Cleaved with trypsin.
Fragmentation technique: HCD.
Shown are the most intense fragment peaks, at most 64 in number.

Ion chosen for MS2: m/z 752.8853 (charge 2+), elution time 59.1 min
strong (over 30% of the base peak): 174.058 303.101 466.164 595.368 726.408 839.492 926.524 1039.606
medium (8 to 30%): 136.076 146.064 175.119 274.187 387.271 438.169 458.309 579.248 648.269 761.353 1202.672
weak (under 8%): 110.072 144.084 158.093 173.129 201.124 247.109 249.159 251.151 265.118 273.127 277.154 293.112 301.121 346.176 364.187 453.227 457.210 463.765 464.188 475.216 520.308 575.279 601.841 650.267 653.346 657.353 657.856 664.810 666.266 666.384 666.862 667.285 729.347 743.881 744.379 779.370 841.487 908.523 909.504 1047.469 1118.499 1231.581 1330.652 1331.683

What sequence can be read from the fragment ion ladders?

Converting the precursor at m/z 752.8853 (2+) to neutral mass gives 1503.756 Da.

The y ladder begins at 19.018 (water plus a proton) and is read from the C-terminus:
y1 175.119: +156.101 = R
y2 274.187: +99.068 = V
y3 387.271: +113.084 = L/I
y4 458.309: +71.038 = A
y5 595.368: +137.059 = H
y6 726.408: +131.040 = M
y7 839.492: +113.084 = L/I
y8 926.524: +87.032 = S
y9 1039.606: +113.082 = L/I
y10 1202.672: +163.066 = Y
Beyond the last y ion, up to the whole peptide (MH+): 302.09 = a stretch that the mass alone does not identify

b-ion series, N-terminus onward, starting at 1.007 (a proton):
b1 174.058: +173.051 = M with the terminal +42.01
b2 303.101: +129.043 = E
b3 466.164: +163.063 = Y
b4 579.248: +113.084 = L/I
b6 779.370: +200.122 = tentatively L/I + S, or T + V, order unknown
b8 1047.469: +268.099 = tentatively H + M, order unknown
b9 1118.499: +71.030 = A
b10 1231.581: +113.082 = L/I
b11 1330.652: +99.071 = V
From: last b ion; to: whole peptide (MH+ - H2O); difference: 156.10 = R

The peptide (+42.01)-MEYLSLMHAIVR is the match, with a theoretical mass of 1503.758 Da. The ladders do not distinguish L from I.

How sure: high
Fragment annotation:
m/z 110.072: H immonium
m/z 136.076: Y immonium
m/z 146.064: a1
m/z 158.093: y1-NH3
m/z 173.129: internal LS-CO
m/z 174.058: b1
m/z 175.119: y1
m/z 201.124: internal LS
m/z 249.159: internal YL-CO
m/z 265.118: internal EY-CO
m/z 274.187: y2
m/z 277.154: internal YL
m/z 293.112: internal EY
m/z 303.101: b2
m/z 346.176: internal YLS-H2O
m/z 364.187: internal YLS
m/z 387.271: y3
m/z 438.169: a3
m/z 453.227: internal LMHA
m/z 458.309: y4
m/z 463.765: y8++
m/z 466.164: b3
m/z 520.308: y9++
m/z 579.248: b4
m/z 595.368: y5
m/z 601.841: y10++
m/z 648.269: b5-H2O
m/z 657.353: y11-H2O++
m/z 657.856: y11-H2O++ iso1
m/z 726.408: y6
m/z 743.881: precursor-H2O++
m/z 744.379: precursor-NH3++
m/z 761.353: b6-H2O
m/z 779.370: b6
m/z 839.492: y7
m/z 909.504: y8-NH3
m/z 926.524: y8
m/z 1039.606: y9
m/z 1047.469: b8
m/z 1118.499: b9
m/z 1202.672: y10
m/z 1231.581: b10
m/z 1330.652: b11